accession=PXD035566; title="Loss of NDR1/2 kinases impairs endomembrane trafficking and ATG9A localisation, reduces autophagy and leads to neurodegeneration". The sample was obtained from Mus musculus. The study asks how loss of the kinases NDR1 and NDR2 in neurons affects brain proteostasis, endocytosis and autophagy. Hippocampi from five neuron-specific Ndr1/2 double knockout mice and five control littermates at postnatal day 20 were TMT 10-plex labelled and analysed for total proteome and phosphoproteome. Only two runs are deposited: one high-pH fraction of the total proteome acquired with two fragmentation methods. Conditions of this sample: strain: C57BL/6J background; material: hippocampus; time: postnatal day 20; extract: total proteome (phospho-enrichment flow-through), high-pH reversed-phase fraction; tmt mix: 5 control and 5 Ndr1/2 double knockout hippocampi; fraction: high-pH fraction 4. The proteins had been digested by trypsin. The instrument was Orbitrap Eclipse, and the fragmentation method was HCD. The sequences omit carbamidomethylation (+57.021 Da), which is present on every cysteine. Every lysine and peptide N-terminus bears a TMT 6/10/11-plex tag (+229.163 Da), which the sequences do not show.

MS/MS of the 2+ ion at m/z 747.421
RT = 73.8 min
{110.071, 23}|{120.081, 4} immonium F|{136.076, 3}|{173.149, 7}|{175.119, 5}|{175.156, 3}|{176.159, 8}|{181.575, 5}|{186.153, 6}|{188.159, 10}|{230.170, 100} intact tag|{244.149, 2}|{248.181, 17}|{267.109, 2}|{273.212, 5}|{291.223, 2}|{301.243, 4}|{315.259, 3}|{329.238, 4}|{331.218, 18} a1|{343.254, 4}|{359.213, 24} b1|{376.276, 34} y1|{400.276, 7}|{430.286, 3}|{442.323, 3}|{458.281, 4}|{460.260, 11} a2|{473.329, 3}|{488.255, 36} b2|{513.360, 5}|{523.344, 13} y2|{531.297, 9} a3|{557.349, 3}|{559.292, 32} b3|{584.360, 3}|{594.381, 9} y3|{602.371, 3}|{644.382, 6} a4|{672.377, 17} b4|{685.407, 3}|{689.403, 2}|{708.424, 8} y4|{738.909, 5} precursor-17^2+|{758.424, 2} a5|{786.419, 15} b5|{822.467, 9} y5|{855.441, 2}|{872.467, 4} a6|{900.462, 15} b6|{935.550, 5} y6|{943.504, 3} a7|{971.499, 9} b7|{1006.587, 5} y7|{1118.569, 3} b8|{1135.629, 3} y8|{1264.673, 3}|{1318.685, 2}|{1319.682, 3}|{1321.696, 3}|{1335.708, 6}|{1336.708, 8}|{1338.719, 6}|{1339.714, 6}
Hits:
#1 EEALNNAFK [0.99]
Monoisotopic mass: 1492.8291 Da | Intensity explained: 68% | Protein match: Arf-GAP with SH3 domain, ANK repeat and PH domain-containing protein 2 (Asap2, Q7SIG6) | Protein positions: 400-408 | Protein's organism: Mus musculus | Precursor neutral mass: 1492.827 Da | Stretches of unproven order: none